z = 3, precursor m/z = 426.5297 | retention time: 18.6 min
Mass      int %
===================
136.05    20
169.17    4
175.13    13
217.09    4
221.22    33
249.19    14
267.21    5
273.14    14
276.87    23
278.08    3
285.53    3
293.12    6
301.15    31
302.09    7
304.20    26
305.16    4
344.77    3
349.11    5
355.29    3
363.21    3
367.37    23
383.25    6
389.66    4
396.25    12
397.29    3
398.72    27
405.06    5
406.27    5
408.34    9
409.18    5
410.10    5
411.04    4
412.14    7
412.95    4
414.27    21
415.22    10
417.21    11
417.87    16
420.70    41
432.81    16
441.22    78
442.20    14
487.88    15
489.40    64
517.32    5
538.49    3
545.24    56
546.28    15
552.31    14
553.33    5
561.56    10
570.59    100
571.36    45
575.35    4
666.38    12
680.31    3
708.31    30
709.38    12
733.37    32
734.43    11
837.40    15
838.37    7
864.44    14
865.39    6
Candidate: HYLMYEHER, probability 0.99
Modified residues: none | Precursor error: +1.1 ppm | Bonds covered: 8 of 8
Peak assignments:
- y8^2, 570.59
- y3, 441.22
- y7^2, 489.40
- b4, 545.24
- p-H2O^3, 420.70
- y3^2, 221.22
- y5, 733.37
- b2, 301.15
- b5, 708.31
- y2, 304.20
- y4-H2O^2, 276.87
- y5^2, 367.37
- b3, 414.27
- immonium Y, 136.05
- y6^2, 432.81
- b4 13C, 546.28
- b7^2, 487.88
- b6, 837.40
- y6, 864.44
- b8^2 or y4-H2O, 552.31
- y3 13C, 442.20
- a2 or b4^2, 273.14
- y1, 175.13
- b3-H2O, 396.25
- b5 13C, 709.38
- y5 13C, 734.43
- b6 13C, 838.37
- y6 13C, 865.39
- b3-H2O 13C, 397.29

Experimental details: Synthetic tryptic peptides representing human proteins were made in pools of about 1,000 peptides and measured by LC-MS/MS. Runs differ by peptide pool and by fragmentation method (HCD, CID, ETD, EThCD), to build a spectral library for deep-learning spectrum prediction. Sample details: run type: standard; material: synthetic tryptic peptide pool. Which instrument and fragmentation? Orbitrap Fusion ETD and CID. MS2 resolution: low (0.5 m/z tolerance). Sample: chemically synthesised peptides.